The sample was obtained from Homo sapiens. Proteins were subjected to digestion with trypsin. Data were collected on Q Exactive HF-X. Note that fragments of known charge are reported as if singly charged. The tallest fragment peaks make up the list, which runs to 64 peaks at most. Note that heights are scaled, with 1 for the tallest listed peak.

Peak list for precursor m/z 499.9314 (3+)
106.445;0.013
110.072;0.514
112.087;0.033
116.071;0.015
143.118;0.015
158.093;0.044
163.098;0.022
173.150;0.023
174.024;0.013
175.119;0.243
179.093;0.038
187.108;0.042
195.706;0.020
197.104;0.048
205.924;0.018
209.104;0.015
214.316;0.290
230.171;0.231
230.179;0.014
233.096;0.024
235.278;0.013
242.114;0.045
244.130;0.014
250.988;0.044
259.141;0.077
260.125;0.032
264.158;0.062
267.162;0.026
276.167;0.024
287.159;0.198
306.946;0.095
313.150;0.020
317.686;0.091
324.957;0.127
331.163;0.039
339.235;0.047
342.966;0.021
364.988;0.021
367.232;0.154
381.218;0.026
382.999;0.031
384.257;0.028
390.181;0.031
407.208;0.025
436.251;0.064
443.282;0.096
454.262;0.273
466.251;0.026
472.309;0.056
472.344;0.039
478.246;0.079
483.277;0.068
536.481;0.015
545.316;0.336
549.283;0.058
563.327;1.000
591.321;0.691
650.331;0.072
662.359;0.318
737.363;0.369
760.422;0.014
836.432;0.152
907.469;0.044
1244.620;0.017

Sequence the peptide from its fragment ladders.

For the precursor at m/z 499.9314 in charge state 3+, the neutral mass is 1496.772 Da.

y series (read from the C-terminus; start 19.018, water plus a proton):
y1 175.119: +156.101 = R
y2 276.167: +101.048 = T
y3 407.208: +131.041 = M
y4 478.246: +71.038 = A
y5 549.283: +71.037 = A
y6 650.331: +101.048 = T
y7 737.363: +87.032 = S
y8 836.432: +99.069 = V
y9 907.469: +71.037 = A
From the final y ion to the full peptide (MH+): 590.31 = residues not identified by this step

b series | from N-terminus | start H+ (1.007):
b1 367.232: +366.225 = H with the terminal +229.16
b2 454.262: +87.030 = S
b3 591.321: +137.059 = H
b4 662.359: +71.038 = A

Peptide match (tmt)-HSHAVSTAAMTR; calc. mass 1496.772 Da.

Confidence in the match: 0.99
Ions assigned:
110.072  imm. H
112.087  imm. R-NH3
158.093  y1-NH3+
175.119  y1+
187.108  internal-VS
209.104  internal-HA
230.171  tag ion
233.096  internal-MT
242.114  internal-STA-H2O
244.130  internal-TAA
259.141  y2-NH3+
260.125  internal-STA
276.167  y2+
287.159  b3-H2O++
331.163  internal-STAA
339.235  a1+
367.232  b1+
381.218  b5++
390.181  y3-NH3+
407.208  y3+
436.251  b2-H2O+
454.262  b2+
466.251  b7-H2O++
478.246  y4+
549.283  y5+
563.327  a3+
591.321  b3+
650.331  y6+
662.359  b4+
737.363  y7+
836.432  y8+
907.469  y9+